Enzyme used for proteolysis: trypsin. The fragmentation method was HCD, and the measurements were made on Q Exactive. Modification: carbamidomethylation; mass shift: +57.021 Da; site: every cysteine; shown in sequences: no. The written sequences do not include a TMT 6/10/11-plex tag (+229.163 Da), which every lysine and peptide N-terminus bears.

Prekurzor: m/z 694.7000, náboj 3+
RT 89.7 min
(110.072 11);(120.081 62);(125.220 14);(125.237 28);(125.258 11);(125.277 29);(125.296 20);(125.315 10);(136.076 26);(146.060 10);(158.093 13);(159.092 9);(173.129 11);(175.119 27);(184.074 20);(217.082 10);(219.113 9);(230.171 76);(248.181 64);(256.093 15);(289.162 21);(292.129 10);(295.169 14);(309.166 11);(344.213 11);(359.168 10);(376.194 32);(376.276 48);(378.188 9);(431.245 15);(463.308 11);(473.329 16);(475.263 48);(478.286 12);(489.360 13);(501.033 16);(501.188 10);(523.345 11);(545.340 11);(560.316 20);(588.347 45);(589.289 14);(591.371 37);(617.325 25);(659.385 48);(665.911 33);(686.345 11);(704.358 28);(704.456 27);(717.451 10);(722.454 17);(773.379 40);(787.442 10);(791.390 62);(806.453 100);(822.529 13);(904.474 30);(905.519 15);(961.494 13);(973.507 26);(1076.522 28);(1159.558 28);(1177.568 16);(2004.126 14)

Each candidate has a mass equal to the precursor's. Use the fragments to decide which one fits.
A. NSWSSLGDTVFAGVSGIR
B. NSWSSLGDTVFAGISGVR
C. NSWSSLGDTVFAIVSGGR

Option C. Matched fragment ions of the b and y series: 14 for A, 14 for B and 17 for C.

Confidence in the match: 99%
What each peak is:
175.119: y1
289.162: y3
376.194: y4
475.263: y5
588.347: y6
659.385: y7
806.453: y8
905.519: y9
344.213: b1
431.245: b2
617.325: b3
704.358: b4
791.390: b5
904.474: b6
961.494: b7
1076.522: b8
1177.568: b9
158.093: y1-NH3
359.168: y4-NH3
686.345: b4-H2O
773.379: b5-H2O
1159.558: b9-H2O
217.082: internal DT
219.113: internal FA
120.081: imm F
159.092: imm W
230.171: tag ion